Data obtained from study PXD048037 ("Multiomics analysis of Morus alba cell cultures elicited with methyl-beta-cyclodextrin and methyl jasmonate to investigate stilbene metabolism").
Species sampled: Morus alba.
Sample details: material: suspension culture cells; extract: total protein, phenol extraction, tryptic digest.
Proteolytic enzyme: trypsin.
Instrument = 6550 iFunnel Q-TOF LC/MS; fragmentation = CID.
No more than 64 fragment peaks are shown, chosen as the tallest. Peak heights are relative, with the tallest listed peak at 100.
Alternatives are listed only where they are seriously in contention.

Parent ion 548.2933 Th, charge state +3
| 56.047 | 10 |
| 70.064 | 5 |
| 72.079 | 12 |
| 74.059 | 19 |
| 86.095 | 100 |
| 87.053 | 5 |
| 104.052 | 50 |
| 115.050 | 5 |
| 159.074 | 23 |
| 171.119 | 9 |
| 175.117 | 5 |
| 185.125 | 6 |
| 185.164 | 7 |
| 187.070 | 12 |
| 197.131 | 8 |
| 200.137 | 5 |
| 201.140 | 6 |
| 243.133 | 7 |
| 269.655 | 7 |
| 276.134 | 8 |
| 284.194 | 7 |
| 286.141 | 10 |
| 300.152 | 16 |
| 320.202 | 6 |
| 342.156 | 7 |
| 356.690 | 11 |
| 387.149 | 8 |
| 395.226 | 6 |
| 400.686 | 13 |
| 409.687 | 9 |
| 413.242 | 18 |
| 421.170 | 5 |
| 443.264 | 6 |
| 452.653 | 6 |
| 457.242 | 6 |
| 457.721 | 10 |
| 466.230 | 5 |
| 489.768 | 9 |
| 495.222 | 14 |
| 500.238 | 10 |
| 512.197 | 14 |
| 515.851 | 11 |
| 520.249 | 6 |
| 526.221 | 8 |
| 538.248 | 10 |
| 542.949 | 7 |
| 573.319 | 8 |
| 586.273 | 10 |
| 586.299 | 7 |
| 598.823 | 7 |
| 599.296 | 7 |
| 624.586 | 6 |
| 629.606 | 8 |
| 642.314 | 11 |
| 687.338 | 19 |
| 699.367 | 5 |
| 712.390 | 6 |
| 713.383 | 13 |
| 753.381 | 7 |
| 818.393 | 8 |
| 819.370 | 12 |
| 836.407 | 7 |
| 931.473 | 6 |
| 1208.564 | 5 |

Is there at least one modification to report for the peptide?
None to report.

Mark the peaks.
[(175.117, "y1 +R"), (457.242, "y4 +NPA"), (586.299, "y5 +E"), (687.338, "y6 +T"), (818.393, "y7 +M"), (409.687, "y7^2"), (931.473, "y8 +L"), (466.230, "y8^2"), (187.070, "b2 +DA"), (300.152, "b3 +I"), (500.238, "b5 +EA"), (599.296, "b6 +V"), (712.390, "b7 +L"), (400.686, "y7-H2O^2"), (457.721, "y8-NH3^2"), (598.823, "y11-H2O^2"), (159.074, "a2"), (243.133, "internal IE"), (284.194, "internal AVL"), (70.064, "P immonium"), (72.079, "V immonium"), (74.059, "T immonium"), (86.095, "L/I immonium"), (87.053, "N immonium"), (104.052, "M immonium")]

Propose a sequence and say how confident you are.
  DAIEAVLLMTENPAR, probability 90%

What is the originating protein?
UDP-glucuronate decarboxylase (L484_014097, W9RBY6, Morus notabilis), residues 266 to 280.

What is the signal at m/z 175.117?
The signal at m/z 175.117 corresponds to y1, namely the last residue (R), charge 1+.

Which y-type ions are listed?
y1, y4, y5, y6, y7 and y8.